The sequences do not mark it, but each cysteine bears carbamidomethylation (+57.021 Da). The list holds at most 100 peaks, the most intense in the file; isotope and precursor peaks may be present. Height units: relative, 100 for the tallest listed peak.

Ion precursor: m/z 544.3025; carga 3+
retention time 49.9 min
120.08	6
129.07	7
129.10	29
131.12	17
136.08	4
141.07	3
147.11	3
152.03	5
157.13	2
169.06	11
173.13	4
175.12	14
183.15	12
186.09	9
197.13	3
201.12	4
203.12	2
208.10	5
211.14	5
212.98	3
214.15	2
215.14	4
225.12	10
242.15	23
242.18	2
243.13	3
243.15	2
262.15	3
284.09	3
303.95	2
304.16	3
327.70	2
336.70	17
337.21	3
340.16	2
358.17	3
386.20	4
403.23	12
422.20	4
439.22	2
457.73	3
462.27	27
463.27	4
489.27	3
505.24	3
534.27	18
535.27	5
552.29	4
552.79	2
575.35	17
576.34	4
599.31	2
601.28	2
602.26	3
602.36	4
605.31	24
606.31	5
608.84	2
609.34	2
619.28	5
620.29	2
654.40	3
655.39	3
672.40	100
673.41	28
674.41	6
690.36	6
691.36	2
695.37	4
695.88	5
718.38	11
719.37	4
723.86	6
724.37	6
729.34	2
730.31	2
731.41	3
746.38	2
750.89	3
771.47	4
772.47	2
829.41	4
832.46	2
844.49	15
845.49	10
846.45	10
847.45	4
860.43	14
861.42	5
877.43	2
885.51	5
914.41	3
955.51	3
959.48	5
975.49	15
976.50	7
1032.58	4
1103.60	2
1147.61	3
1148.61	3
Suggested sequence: LQGGKDFNVPLSISR [0.99]
Chemical formula: C72H119N21O22
Error: +1.1 ppm
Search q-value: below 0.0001
From protein: PDZ and LIM domain protein 7 (Pdlim7, Q3TJD7)
Protein positions: 18-32
Species: Mus musculus
Fragment assignments:
* 672.40 = y6
* 673.41 = y6 isotope
* 462.27 = y4
* 242.15 = b2
* 575.35 = y5
* 336.70 = y6++
* 860.43 = b8
* 175.12 = y1
* 183.15 = internal PL-CO
* 225.12 = b2-NH3
* 674.41 = y6 2nd isotope
* 120.08 = imm(F)
* 861.42 = b8 isotope
* 959.48 = b9
* 695.88 = y13++ isotope
* 211.14 = internal PL
* 885.51 = y8
* 771.47 = y7
* 695.37 = y13++
* 173.13 = internal LS-CO
* 422.20 = b8-NH3++
* 1032.58 = y9
* 463.27 = y4 isotope
* 201.12 = internal LS
* 262.15 = y2
* 197.13 = internal VP
* 337.21 = y6++ isotope
* 358.17 = internal GGKD
* 505.24 = internal KDFN
* 1147.61 = y10
* 750.89 = y14-NH3++
* 1148.61 = y10 isotope
* 654.40 = y6-H2O
* 327.70 = y6-H2O++
* 772.47 = y7 isotope
* 599.31 = b6
* 243.15 = b2 isotope
* 746.38 = b7
* 214.15 = a2
Probably mixed in: GQDDLKEQLAMVER/3 at m/z 544.61, with b2 186.09, y2 304.16, y3 403.23, y4 534.27, y5 605.31, y7 846.45, y8 975.49

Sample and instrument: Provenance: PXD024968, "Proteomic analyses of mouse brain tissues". Source species: Mus musculus. Cleaved with trypsin. These are HCD spectra acquired on Q Exactive HF.